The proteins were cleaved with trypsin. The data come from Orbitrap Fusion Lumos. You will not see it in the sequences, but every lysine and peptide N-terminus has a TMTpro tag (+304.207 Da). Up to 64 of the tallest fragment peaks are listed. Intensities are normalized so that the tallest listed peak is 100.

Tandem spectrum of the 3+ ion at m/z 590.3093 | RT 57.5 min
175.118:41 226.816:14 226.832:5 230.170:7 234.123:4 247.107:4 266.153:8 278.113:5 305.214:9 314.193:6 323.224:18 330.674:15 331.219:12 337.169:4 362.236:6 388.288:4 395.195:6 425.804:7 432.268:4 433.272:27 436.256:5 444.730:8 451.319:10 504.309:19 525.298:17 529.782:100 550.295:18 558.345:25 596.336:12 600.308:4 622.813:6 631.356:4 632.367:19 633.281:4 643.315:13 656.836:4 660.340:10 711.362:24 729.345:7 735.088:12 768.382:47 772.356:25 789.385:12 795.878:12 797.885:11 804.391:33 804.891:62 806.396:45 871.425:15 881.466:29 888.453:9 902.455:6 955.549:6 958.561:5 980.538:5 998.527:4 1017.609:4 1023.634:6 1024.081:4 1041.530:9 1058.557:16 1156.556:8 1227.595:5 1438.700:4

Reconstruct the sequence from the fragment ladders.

The precursor at m/z 590.3093 with charge 3+ has a neutral mass of 1767.906 Da.

y series (read from the C-terminus; start 19.018, water plus a proton):
y1 175.118: +156.100 = R
y2 331.219: +156.101 = R
y ion 660.340: +329.121 = a gap, not read here
y ion 789.385: +129.045 = E
y ion 888.453: +99.068 = V
y ion 1058.557: +170.104 = a gap that could be A + V, or G + L/I
Step from the last y ion to MH+: 710.36 = a gap, not read here

Reading the b ions from the N-terminus, with a proton (1.007) as the start:
b1 362.236: +361.229 = G with the terminal +304.21
b2 525.298: +163.062 = Y
b3 596.336: +71.038 = A
b4 711.362: +115.026 = maybe D
b5 768.382: +57.020 = G
b6 881.466: +113.084 = L/I
b7 980.538: +99.072 = V
b ion 1438.700: +458.162 = a gap, not read here
Last b ion to whole peptide (MH+, less water): 312.20 = maybe R + R

These steps get as far as GYA[115.026 Da]GLVE[329.121 Da]RR, leaving the gaps open. Read L as L or I.

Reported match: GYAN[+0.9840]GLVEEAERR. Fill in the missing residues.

The gap of 115.026 is N[+0.9840], calculated 115.027.
The gap of 329.121 is EAE, calculated 329.122.
Calculated mass 1767.908 Da; observed 1767.906 Da.

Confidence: 99%
Ions assigned:
175.118,y1
331.219,y2
266.153,y4++
660.340,y5
330.674,y5++
789.385,y6
395.195,y6++
888.453,y7
444.730,y7++
1058.557,y9
529.782,y9++
622.813,y11++
362.236,b1
525.298,b2
596.336,b3
711.362,b4
768.382,b5
881.466,b6
980.538,b7
1438.700,b11
314.193,y2-NH3
643.315,y5-NH3
772.356,y6-NH3
871.425,y7-NH3
1041.530,y9-NH3
1156.556,y10-NH3
1227.595,y11-NH3
305.214,whole tag